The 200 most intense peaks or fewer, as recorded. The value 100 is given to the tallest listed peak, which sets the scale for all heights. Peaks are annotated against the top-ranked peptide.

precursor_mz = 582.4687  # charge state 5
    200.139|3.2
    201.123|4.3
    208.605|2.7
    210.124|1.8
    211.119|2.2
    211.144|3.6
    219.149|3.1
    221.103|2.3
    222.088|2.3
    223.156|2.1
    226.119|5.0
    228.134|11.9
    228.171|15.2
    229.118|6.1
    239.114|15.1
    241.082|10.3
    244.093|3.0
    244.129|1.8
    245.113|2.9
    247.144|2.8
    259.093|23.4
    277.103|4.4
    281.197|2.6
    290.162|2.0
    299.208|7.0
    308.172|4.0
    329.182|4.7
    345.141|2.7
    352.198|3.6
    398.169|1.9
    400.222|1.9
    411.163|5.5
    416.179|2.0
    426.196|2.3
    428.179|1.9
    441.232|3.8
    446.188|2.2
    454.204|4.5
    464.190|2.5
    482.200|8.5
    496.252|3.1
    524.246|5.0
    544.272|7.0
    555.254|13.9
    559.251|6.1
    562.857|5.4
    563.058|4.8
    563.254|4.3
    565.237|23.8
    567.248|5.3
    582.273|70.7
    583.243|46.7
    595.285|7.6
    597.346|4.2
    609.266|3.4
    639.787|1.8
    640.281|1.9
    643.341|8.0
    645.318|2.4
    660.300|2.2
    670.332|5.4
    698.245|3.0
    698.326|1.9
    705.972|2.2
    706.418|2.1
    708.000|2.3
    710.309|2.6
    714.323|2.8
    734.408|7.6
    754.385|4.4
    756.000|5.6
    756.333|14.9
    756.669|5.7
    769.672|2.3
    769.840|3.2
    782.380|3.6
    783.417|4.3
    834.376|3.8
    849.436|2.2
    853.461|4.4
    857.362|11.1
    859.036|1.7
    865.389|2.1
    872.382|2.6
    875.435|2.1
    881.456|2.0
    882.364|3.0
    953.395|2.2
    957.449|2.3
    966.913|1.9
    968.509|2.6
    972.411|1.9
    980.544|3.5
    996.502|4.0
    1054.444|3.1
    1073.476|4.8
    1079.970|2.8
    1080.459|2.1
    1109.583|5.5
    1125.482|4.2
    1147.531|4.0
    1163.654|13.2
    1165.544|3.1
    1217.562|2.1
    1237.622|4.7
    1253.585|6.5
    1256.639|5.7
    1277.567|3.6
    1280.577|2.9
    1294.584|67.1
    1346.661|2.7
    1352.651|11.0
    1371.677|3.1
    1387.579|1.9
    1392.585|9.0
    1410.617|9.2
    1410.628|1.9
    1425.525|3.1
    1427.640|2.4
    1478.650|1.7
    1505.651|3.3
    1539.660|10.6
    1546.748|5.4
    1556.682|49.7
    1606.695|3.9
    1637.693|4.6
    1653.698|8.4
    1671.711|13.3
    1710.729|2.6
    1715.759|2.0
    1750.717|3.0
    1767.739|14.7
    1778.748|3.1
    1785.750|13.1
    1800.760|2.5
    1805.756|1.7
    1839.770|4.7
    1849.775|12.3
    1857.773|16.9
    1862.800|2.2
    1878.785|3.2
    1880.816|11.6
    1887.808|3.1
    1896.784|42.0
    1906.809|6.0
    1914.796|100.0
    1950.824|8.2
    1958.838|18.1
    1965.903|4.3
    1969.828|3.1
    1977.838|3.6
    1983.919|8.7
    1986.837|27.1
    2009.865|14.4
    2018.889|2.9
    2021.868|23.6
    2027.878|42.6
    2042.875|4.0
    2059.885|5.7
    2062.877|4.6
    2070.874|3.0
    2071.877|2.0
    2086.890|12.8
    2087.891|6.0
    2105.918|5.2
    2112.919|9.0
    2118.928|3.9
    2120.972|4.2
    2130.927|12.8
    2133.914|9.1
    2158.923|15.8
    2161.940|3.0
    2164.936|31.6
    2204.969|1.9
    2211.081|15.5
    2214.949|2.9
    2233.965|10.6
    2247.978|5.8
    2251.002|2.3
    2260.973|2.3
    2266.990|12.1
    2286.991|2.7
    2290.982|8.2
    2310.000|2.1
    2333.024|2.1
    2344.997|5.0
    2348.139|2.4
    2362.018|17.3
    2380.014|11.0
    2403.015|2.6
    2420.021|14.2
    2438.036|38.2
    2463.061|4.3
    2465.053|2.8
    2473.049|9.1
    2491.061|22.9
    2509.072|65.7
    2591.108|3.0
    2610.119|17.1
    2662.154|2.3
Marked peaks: {"698.245": "y_5", "1294.584": "y_10", "1556.682": "y_12 +FD", "1671.711": "y_13 +D", "1800.760": "y_14 +E", "1857.773": "y_15 +G", "1914.796": "y_16 +G", "2027.878": "y_17 +L", "2164.936": "y_18 +H", "756.000": "y_19³⁺ +T", "2438.036": "y_21 +GD", "2509.072": "y_22 +A", "2610.119": "y_23 +T", "228.171": "b_2 +VK", "299.208": "b_3 +A", "643.341": "b_7", "881.456": "b_9 +TH", "441.232": "b_9²⁺", "1237.622": "b_13", "1352.651": "b_14 +D", "2211.081": "b_21", "2348.139": "b_22 +H", "1277.567": "y_10-NH3", "1392.585": "y_11-NH3", "1539.660": "y_12-NH3", "769.840": "y_12-H2O²⁺", "1653.698": "y_13-H2O", "1839.770": "y_15-H2O", "1896.784": "y_16-H2O", "2009.865": "y_17-H2O", "2247.978": "y_19-H2O", "2420.021": "y_21-H2O", "2491.061": "y_22-H2O", "211.144": "b_2-NH3", "281.197": "b_3-H2O", "200.139": "int KA", "211.119": "int TH-CO", "219.149": "int FV-CO", "221.103": "int TH-H2O", "226.119": "int ATA-H2O", "228.134": "int LGG", "239.114": "int TH", "244.093": "int AGD", "244.129": "int ATA", "247.144": "int FV", "308.172": "int HLG", "345.141": "int TAGD", "352.198": "int THL", "411.163": "int GDTH", "756.333": "y_19³⁺ isotope", "756.669": "y_19³⁺ 2nd isotope"}
Shortlist:
* VKATAGDTHLGGEDFDNRLVNHFVEE with a calcium ion in place of two protons (+37.947 Da); the site is not settled [good]
Protein match: Heat shock 70 kDa protein 1A (HSPA1A, P0DMV8)
Position in protein: 219-244

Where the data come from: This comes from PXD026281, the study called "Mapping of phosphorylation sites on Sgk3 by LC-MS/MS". Derived from Homo sapiens. Sample details: strain: HEK 293T cells (expression host); material: purified recombinant Sgk3 protein; extract: GluC digest. Proteins were subjected to digestion with Glu-C. Measured on Q Exactive. Multiply charged fragments may be listed at their singly charged m/z, since the data were charge-deconvoluted.